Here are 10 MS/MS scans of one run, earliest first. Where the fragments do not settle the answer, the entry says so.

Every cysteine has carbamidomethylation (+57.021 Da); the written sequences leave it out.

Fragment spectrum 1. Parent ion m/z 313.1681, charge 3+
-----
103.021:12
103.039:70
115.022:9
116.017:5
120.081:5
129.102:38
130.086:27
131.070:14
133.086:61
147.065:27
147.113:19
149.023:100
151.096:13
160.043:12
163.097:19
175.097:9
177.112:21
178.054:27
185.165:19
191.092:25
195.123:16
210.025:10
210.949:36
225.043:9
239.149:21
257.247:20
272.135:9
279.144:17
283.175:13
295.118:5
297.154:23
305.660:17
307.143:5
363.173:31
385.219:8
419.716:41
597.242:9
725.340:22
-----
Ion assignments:
120.081  immonium F
129.102  y_1-H2O
130.086  y_1-NH3
147.113  y_1
185.165  a_2
305.660  y_4^2
307.143  y_2
363.173  y_5^2
385.219  int. IDR
419.716  y_6^2
725.340  y_5
Candidate: VIDRFCK
Estimated confidence: strong
Also possible: none close
Modified residues: only the fixed ones
Cleavages seen: 5 of 6

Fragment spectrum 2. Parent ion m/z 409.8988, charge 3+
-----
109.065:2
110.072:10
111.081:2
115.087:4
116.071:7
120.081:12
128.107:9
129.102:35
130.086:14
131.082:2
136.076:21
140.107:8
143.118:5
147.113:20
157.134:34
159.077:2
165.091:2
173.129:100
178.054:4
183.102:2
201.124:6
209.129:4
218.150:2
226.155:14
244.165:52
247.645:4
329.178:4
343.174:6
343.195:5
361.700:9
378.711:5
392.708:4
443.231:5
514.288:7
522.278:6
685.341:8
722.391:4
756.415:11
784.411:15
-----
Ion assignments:
110.072  immonium H
129.102  y_1-H2O
130.086  y_1-NH3
136.076  immonium Y
147.113  y_1
173.129  a_2
201.124  b_2
226.155  y_2-H2O
244.165  y_2
247.645  b_4^2
343.195  y_8^3
361.700  b_6^2
443.231  b_7^2
514.288  y_8^2
522.278  int. HRVE
722.391  b_6
Candidate: SIHRVEYVPK
Estimated confidence: strong
Also possible: none close
Modified residues: none
Cleavages seen: 6 of 9

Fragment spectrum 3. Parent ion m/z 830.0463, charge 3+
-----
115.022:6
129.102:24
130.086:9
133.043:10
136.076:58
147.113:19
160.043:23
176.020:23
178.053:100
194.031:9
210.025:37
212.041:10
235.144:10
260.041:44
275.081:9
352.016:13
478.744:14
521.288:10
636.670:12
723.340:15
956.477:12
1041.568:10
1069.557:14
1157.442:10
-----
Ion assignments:
129.102  y_1-H2O
130.086  y_1-NH3
133.043  immonium C(cam)
136.076  immonium Y
147.113  y_1
275.081  int. CGG
478.744  b_8^2
723.340  y_7
956.477  b_8
1041.568  a_9
1069.557  b_9
1157.442  y_10
Candidate: VSIERENQIYVCNCGGNNAYK
Estimated confidence: strong
Also possible: none close
Modified residues: only the fixed ones
Cleavages seen: 5 of 20

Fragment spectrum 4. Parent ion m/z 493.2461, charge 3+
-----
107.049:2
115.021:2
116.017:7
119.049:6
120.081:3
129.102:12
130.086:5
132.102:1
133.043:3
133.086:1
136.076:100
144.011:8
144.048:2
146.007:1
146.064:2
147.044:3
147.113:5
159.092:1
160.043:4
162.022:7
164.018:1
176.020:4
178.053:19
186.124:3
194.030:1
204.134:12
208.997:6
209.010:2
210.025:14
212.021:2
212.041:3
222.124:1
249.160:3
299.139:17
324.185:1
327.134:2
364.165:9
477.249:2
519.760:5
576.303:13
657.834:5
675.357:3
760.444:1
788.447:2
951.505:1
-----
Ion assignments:
129.102  y_1-H2O
130.086  y_1-NH3
133.043  immonium C(cam)
136.076  immonium Y
147.113  y_1
186.124  y_2-H2O
204.134  y_2
299.139  a_2
327.134  b_2
364.165  y_3
477.249  y_4
519.760  y_8^2
576.303  y_9^2
657.834  y_10^2
Candidate: YYINRQYLCGK
Estimated confidence: very strong
Also possible: none close
Modified residues: only the fixed ones
Cleavages seen: 7 of 10

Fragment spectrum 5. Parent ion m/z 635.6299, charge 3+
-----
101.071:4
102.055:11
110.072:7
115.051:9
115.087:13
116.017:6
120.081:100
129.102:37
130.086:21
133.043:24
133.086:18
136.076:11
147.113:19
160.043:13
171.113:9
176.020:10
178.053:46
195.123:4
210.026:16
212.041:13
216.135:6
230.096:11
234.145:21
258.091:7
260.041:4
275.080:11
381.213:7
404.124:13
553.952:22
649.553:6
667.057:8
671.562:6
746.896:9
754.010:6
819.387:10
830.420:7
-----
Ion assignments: nothing assigned
Candidate: unknown

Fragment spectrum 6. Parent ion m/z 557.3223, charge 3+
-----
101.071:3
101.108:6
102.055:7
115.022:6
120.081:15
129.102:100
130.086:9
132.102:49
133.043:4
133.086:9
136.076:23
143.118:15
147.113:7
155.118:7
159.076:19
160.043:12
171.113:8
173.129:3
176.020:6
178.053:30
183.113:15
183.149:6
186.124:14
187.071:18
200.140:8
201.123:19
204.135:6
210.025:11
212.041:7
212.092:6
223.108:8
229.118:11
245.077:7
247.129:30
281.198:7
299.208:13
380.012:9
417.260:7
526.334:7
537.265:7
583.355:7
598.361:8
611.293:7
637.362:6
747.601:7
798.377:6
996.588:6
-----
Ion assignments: nothing assigned
Candidate: not identified

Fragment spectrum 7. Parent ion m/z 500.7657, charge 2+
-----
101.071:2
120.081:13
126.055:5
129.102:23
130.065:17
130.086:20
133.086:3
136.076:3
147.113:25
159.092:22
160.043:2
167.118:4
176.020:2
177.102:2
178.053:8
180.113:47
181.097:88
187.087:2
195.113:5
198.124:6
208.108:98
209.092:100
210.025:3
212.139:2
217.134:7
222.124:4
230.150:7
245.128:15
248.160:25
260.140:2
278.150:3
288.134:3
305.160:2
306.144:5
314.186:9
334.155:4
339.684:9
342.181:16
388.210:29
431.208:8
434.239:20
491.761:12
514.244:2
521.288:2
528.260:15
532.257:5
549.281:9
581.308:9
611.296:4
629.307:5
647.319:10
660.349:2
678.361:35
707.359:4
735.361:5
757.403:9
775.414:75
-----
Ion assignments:
101.071  a_1
120.081  immonium F
129.102  y_1-H2O
130.086  y_1-NH3
147.113  y_1
159.092  immonium W
167.118  int. PP-CO
195.113  int. PP
198.124  a_2
208.108  b_2-H2O
209.092  b_2-NH3
217.134  int. PF-CO
230.150  y_2-H2O
245.128  int. PF
248.160  y_2
260.140  int. WT-CO
288.134  int. WT
305.160  b_3-H2O
306.144  b_3-NH3
334.155  int. FW
339.684  y_5^2
342.181  int. PPF
388.210  y_6^2
431.208  int. PFW
434.239  y_3
491.761  parent-H2O^2
528.260  int. PPFW
532.257  int. PFWT
549.281  b_5-H2O
581.308  y_4
629.307  int. PPFWT
660.349  y_5-H2O
678.361  y_5
735.361  b_6-H2O
757.403  y_6-H2O
775.414  y_6
Candidate: QPPPFWTK
Estimated confidence: very strong
Also possible: none close
Modified residues: none
Cleavages seen: 6 of 7

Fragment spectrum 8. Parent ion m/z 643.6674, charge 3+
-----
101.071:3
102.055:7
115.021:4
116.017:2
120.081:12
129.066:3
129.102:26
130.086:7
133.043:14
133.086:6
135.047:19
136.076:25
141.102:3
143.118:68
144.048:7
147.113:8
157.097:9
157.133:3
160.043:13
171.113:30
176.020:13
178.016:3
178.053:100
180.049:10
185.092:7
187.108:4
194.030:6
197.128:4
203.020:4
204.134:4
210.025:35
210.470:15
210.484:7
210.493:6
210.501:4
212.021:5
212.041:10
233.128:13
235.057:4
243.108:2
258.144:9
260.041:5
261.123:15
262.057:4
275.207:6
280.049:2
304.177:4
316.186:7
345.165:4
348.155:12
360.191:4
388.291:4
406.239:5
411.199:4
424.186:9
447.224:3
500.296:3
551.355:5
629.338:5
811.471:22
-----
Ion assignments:
101.071  immonium Q
129.102  y_1-H2O
130.086  y_1-NH3
133.043  immonium C(cam)
136.076  immonium Y
143.118  a_2
147.113  y_1
171.113  b_2
258.144  b_3
275.207  y_2
348.155  int. SPY
360.191  int. PYV
388.291  y_3
406.239  y_6^2
424.186  int. PYY
447.224  int. VSPY
551.355  y_4
811.471  y_6
Candidate: AVSPYVNQCVPYYLKK
Estimated confidence: strong
Also possible: none close
Modified residues: only the fixed ones
Cleavages seen: 7 of 15

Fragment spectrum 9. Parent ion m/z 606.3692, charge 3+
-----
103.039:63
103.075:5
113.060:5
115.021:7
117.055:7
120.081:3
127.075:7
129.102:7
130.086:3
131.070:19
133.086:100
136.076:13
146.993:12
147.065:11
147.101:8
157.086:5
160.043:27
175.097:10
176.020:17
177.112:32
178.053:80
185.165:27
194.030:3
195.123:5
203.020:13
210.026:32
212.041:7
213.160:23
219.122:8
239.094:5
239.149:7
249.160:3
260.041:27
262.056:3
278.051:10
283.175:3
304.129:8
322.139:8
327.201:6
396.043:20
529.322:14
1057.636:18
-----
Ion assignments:
129.102  y_1-H2O
130.086  y_1-NH3
136.076  immonium Y
185.165  a_2
213.160  b_2
529.322  y_10^2
1057.636  b_10
Candidate: VLLYSALPTVGTRISVK
Estimated confidence: weak
Also possible: none close

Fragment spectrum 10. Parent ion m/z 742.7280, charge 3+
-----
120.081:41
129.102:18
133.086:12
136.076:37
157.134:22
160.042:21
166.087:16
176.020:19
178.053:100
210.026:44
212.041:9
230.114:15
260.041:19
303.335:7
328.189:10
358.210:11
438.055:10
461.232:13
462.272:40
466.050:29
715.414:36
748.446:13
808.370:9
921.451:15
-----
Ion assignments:
120.081  immonium F
129.102  y_1-H2O
136.076  immonium Y
358.210  y_7^2
461.232  b_9^2
462.272  y_4
715.414  y_7
808.370  b_8
921.451  b_9
Candidate: GWHSSGPVLVYTQVPGVPFAK
Estimated confidence: weak
Also possible: none close

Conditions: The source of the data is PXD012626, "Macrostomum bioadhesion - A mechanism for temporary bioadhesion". The sample comes from Macrostomum lignano. Footprint, tail tissue or PNA pull-down proteins reduced (DTT), alkylated (iodoacetamide), digested with trypsin, chymotrypsin, V8, LysC or LysN, ZipTip C18 cleanup; nano-HPLC C18 column coupled to Q Exactive. The sample: strain: DV1; material: adhesive footprints. Protein digestion was performed with trypsin. Peptides were fragmented with HCD and the spectra were recorded on Q Exactive.